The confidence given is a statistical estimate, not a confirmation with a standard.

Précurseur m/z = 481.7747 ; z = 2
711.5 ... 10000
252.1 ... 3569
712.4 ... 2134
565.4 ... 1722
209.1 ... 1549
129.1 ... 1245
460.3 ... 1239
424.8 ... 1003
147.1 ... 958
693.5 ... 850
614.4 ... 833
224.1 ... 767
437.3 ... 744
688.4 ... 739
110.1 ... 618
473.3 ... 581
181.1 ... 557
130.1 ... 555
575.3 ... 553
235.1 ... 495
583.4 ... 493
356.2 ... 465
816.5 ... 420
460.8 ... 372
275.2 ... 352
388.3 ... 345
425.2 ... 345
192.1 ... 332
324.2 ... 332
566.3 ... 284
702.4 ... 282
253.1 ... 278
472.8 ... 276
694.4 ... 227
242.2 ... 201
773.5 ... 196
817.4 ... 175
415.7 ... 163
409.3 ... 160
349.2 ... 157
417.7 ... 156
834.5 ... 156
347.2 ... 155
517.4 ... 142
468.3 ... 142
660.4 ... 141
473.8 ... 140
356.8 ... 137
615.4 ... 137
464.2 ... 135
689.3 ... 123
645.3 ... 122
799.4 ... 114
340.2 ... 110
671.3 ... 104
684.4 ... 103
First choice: [Carbamyl]-AHPPELKK
Match confidence: likely
Fragment matches: 147.1: y1 | 275.2: y2 | 388.3: y3 | 614.4: y5 | 711.5: y6 | 356.2: y6²⁺ | 424.8: y7²⁺ | 252.1: b2 | 575.3: b5 | 688.4: b6 | 816.5: b7 | 129.1: y1-H2O | 693.5: y6-H2O | 235.1: b2-NH3 | 224.1: a2 | 472.8: precursor-H2O²⁺ | 110.1: imm(H) | 615.4: y5 M+1 | 689.3: b6 M+1 | 712.4: y6 M+1 | 817.4: b7 M+1

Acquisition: This one is from Homo sapiens. The proteins had been digested by trypsin. The spectra come from Orbitrap Fusion Lumos, and fragmentation was by HCD. Fragment tolerance: 0.5 m/z.